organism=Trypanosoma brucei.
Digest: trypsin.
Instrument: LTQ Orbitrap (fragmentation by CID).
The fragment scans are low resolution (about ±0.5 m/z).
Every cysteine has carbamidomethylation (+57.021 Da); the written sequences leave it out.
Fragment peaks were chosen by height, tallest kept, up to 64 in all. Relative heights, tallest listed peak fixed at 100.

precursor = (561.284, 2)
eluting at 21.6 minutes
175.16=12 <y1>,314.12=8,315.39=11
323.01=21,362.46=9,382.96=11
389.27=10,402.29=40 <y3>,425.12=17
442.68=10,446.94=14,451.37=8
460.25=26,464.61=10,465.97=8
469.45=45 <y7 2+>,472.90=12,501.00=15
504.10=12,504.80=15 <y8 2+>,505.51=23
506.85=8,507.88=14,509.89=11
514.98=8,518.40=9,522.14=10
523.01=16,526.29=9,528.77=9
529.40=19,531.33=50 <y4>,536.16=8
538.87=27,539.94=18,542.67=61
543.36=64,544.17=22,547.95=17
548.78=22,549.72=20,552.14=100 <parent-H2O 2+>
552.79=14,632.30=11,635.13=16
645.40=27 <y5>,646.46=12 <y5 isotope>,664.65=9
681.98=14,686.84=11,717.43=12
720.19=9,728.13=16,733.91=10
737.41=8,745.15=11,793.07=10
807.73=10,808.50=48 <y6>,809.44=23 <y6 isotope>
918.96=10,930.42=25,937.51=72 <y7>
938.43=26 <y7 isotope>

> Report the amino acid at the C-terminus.
Arginine, written R.

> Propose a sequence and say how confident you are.
LAEYNENIR
Est. probability: 99%

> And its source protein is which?
BING4 C-terminal domain-containing protein (Tb08.26A17.590, Q57XC9), residues 468 to 476.